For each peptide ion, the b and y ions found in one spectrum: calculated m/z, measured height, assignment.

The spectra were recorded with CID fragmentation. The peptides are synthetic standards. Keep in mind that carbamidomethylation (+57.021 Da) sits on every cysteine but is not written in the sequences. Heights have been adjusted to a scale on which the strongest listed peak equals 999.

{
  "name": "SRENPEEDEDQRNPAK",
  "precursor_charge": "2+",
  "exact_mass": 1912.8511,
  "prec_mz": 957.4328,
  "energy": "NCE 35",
  "mz": [315.203,373.183,429.246,487.226,585.347,713.321,714.323,743.314,800.335,828.432,842.364,848.862,884.380,1072.502,1086.433,1201.460,1329.519,1427.640,1485.620,1541.683],
  "ab": [20,10,20,60,210,749,190,40,110,60,220,10,50,70,70,999,20,40,10,30],
  "annotation": ["y3","b3","y4","b4","y5","b6","y12++","b12++","b13++","y7","b7","b14++","b15++","y9","b9","b10","b11","y12","b12","y13"]
}

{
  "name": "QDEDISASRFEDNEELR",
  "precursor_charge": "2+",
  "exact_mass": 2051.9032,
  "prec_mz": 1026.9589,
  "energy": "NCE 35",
  "mz": [417.246,660.331,726.839,775.358,783.381,840.895,905.416,962.930,1051.469,1278.560,1393.587,1765.715],
  "ab": [43,803,43,130,999,152,630,22,43,65,261,43],
  "annotation": ["y3","y5","y12++","y6","y13++","y14++","y15++","y16++","y8","b11","b12","b15"]
}

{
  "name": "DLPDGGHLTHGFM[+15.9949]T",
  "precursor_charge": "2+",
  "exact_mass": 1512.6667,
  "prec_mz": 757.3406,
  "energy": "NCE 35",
  "mz": [267.101,471.191,537.245,608.250,624.294,643.285,692.300,697.812,699.827,709.297,805.384,822.381,906.432,959.440,1016.462,1043.490,1073.483,1100.512,1188.510,1247.580,1285.563],
  "ab": [20,10,60,60,40,999,30,300,230,60,30,30,40,20,20,60,60,20,20,50,50],
  "annotation": ["y2","y4","y10++","y5","b12++","y12++","b7","b13++","y13++","y6","b8","y7","b9","y8","y9","b10","y10","b11","y11","b12","y12"]
}

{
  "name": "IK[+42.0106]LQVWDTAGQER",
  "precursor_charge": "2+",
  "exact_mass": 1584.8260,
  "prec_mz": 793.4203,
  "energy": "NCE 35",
  "mz": [284.197,304.162,397.281,432.220,489.242,525.340,560.279,595.283,624.408,651.826,661.326,736.878,776.353,810.487,925.514,962.433,1026.562,1061.501,1097.599,1154.620,1189.560,1282.679,1302.644,1411.722],
  "ab": [200,50,330,40,260,100,130,20,320,30,220,70,440,130,110,999,60,400,140,40,430,70,589,50],
  "annotation": ["b2","y2","b3","y3","y4","b4","y5","y10++","b5","y11++","y6","y12++","y7","b6","b7","y8","b8","y9","b9","b10","y10","b11","y11","b12"]
}

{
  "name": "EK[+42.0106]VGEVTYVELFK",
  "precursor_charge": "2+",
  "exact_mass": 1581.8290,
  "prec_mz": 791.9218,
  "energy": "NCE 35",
  "mz": [294.181,300.155,399.224,399.723,407.265,456.245,536.308,585.288,588.793,635.376,642.348,645.335,684.356,718.869,727.401,798.440,899.487,948.467,998.556,1047.536,1127.598,1176.578,1184.620,1283.688,1289.662,1436.731],
  "ab": [70,110,130,40,100,10,310,60,10,230,170,20,100,10,30,190,999,30,769,40,140,30,989,589,20,30],
  "annotation": ["y2","b2","b3","y6++","y3","b4","y4","b5","b10++","y5","y11++","b11++","b6","b12++","y12++","y6","y7","b8","y8","b9","y9","b10","y10","y11","b11","b12"]
}